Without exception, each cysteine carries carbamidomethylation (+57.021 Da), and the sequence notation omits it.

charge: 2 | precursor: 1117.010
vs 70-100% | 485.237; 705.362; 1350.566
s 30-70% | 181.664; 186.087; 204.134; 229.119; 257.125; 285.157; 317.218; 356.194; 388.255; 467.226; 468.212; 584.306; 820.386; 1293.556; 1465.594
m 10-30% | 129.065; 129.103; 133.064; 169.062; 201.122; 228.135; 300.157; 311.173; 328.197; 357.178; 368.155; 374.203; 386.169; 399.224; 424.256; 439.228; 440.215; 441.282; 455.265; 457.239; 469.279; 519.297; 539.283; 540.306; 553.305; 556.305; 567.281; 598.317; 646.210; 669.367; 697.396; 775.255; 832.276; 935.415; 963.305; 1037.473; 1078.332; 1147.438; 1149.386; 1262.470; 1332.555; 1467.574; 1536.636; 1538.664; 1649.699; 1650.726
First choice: VEAGQVIADGPCTDDGEMALGK
Probability correct: 0.99
Elemental formula: C91H149N25O36S2; Protein's organism: Mycobacterium tuberculosis; Residues whose order the peaks leave open: V1-E2, P11-T13, G16-E17, G21-K22
Annotation: AG internal = 129.07; y1-18 = 129.10; GQ internal = 186.09; a2 = 201.12; y2 = 204.13; QV internal = 228.14; b2 = 229.12; AGQ internal = 257.13; GQV internal = 285.16; b3 = 300.16; y3 = 317.22; AGQV internal = 356.19; b4 = 357.18; EAGQ internal = 386.17; y4 = 388.26; VIAD internal = 399.22; a5 = 457.24; b5-18 = 467.23; b5-17 = 468.21; b5 = 485.24; y5 = 519.30; b6-17 = 567.28; b6 = 584.31; PCTDDG internal = 646.21; b7 = 697.40; y7 = 705.36; y8 = 820.39; y9 = 935.42; y12 = 1293.56; y13-18 = 1332.56; y13 = 1350.57; y14 = 1465.59; y15 = 1536.64

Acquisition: In terms of species, the sample is from Mycobacterium tuberculosis H37Rv. The peptides result from digestion with trypsin. Source instrument: Orbitrap Eclipse.